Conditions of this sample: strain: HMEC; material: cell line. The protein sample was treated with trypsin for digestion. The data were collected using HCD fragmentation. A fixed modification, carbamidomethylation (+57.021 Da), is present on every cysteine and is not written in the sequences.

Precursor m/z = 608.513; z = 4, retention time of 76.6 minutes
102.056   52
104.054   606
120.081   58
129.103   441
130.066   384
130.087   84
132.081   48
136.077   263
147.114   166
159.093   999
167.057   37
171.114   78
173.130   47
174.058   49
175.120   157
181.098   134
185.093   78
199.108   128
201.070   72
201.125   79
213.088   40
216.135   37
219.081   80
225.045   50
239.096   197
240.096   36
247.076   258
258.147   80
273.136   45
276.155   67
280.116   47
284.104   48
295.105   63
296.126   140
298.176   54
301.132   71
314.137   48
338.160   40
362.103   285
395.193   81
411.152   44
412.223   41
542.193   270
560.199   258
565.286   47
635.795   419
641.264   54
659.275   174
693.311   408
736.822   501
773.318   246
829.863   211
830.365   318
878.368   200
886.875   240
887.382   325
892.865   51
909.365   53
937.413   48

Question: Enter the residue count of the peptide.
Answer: It contains 19 residues.

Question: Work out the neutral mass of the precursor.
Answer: 2430.023 Da [(m/z − 1.00728) × 4].

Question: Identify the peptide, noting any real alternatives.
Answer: MDDPTVNWSN(+0.98)ERYEECKEK (0.99)

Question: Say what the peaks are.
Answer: 159.093 immonium W; 104.054 immonium M; 736.822 y11++; 129.103 y1-H2O; 635.795 y9++; 130.066 y2-NH3++; 887.382 y13++ 13C; 830.365 y12++ 13C; 362.103 b3; 542.193 b5-H2O; 136.077 immonium Y; 247.076 b2; 560.199 b5; 773.318 b7; 886.875 y13++; 829.863 y12++; 878.368 y13-NH3++; 659.275 b6; 147.114 y1; 296.126 int(DPT-H2O); 181.098 int(PT-H2O); 199.108 int(PT); 130.087 y1-NH3; 219.081 a2; 258.147 y2-H2O; 201.125 int(TV); 171.114 int(PT-CO); 185.093 int(DP-CO); 301.132 int(NW); 276.155 y2; 298.176 int(PTV); 641.264 b6-H2O; 102.056 immonium E; 314.137 int(DPT); 173.130 int(TV-CO); 273.136 int(NW-CO); 412.223 int(PTVN); 213.088 int(DP); 338.160 y5-H2O++